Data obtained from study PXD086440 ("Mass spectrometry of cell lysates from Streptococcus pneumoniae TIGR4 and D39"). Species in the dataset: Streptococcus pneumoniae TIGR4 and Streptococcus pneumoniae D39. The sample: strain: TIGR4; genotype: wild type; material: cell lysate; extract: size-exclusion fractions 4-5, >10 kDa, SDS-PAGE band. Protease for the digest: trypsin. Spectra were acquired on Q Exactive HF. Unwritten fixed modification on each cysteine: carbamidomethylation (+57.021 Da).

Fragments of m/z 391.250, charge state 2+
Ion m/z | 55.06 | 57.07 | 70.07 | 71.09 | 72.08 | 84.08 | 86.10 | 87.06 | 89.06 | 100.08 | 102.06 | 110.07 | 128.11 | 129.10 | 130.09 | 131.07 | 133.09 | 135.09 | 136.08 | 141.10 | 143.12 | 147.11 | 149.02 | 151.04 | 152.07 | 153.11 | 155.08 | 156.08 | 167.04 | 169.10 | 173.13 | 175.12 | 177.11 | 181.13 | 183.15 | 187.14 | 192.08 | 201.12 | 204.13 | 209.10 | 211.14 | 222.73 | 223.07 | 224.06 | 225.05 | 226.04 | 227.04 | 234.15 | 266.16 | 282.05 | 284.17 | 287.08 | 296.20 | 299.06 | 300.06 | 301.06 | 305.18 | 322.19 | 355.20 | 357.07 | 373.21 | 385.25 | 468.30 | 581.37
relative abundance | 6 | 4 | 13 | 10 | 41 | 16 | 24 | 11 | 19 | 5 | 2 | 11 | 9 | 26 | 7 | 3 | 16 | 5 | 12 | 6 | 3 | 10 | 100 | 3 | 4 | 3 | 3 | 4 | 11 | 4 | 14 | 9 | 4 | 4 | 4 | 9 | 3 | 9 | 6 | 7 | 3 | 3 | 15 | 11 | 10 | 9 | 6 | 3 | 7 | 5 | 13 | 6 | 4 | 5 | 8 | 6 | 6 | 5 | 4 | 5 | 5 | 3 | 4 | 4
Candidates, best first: {"VTILAHK": "probable, 90%"}
PTMs: none
Formula: C36H64N10O9
Share of listed intensity explained: 32%
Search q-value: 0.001
Organism: Streptococcus pneumoniae
Neutral mass: 780.485 Da
Residues whose order the peaks leave open: V1-T2, L4-A5
Assigned peaks:
mz,ion
72.08,V immonium
129.10,y1-H2O
86.10,L/I immonium
84.08,K-NH3 immonium
173.13,a2
284.17,y2
110.07,H immonium
147.11,y1
201.12,b2
130.09,y1-NH3
266.16,y2-H2O
322.19,LAH internal
468.30,y4
296.20,b3-H2O
581.37,y5